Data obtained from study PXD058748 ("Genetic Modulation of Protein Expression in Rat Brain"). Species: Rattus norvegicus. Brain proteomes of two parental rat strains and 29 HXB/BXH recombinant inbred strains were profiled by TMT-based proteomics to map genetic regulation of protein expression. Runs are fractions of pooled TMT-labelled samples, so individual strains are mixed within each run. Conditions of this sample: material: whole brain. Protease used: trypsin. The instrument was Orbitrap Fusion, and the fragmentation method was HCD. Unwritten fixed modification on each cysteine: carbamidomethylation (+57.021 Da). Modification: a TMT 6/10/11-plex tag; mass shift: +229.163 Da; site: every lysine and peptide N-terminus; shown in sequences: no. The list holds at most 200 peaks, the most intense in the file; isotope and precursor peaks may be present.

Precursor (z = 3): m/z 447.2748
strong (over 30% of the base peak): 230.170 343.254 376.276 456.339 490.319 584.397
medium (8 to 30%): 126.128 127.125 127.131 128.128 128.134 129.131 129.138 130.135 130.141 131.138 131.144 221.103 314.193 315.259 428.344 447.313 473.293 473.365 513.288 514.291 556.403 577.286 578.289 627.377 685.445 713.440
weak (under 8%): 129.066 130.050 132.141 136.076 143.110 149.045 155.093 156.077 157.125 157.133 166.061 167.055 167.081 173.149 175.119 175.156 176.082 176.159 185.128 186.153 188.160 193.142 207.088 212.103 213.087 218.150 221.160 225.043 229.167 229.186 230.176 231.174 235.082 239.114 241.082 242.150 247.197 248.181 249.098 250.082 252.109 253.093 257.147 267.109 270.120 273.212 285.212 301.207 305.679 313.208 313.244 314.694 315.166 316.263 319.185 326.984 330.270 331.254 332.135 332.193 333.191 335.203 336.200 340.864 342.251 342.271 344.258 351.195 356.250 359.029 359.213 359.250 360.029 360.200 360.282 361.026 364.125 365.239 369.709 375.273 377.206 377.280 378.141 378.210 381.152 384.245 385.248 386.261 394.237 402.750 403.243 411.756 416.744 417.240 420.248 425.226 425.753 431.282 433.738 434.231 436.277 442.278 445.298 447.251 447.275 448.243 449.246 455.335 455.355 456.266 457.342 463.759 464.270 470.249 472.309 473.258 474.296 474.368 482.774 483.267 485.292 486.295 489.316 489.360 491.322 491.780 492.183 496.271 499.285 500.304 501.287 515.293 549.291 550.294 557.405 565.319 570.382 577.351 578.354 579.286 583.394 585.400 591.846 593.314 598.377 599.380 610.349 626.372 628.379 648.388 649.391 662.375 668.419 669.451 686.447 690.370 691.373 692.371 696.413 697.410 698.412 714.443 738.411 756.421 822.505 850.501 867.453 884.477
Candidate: LLQEHNK (confidence 0.98)
Formula: C54[13C]8H104N14[15N]2O16
Calculated monoisotopic mass: 1338.8025 Da
Share of listed intensity explained: 72%
Cleavages seen: 6 of 6
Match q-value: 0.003
Stretches of unproven order: none
Fragment matches:
mz,ion
376.28,y1
490.32,y2
627.38,y3
314.19,y3++
756.42,y4
884.48,y5
499.29,y6++
333.19,y6+++
343.25,b1
456.34,b2
584.40,b3
713.44,b4
850.50,b5
425.75,b5++
482.77,b6++
359.25,y1-NH3
472.31,y2-H2O
473.29,y2-NH3
610.35,y3-NH3
305.68,y3-NH3++
738.41,y4-H2O
369.71,y4-H2O++
867.45,y5-NH3
433.74,y5-H2O++
434.23,y5-NH3++
696.41,b4-NH3
416.74,b5-H2O++
315.26,a1
428.34,a2
556.40,a3
685.45,a4
822.51,a5
447.28,parent+++
239.11,int. EH-CO
242.15,int. LQ
249.10,int. EH-H2O
252.11,int. HN
267.11,int. EH
381.15,int. EHN
230.17,tag ion
126.13,reporter ion
127.13,reporter ion
127.13,reporter ion
128.13,reporter ion
128.13,reporter ion
129.13,reporter ion
129.14,reporter ion
130.14,reporter ion
130.14,reporter ion
131.14,reporter ion
131.14,reporter ion
132.14,reporter ion 13C
231.17,tag ion 13C
314.69,y3++ 13C
316.26,a1 13C
344.26,b1 13C
377.28,y1 13C
457.34,b2 13C
474.30,y2-NH3 13C
491.32,y2 13C
557.41,a3 13C
585.40,b3 13C
628.38,y3 13C
686.45,a4 13C
714.44,b4 13C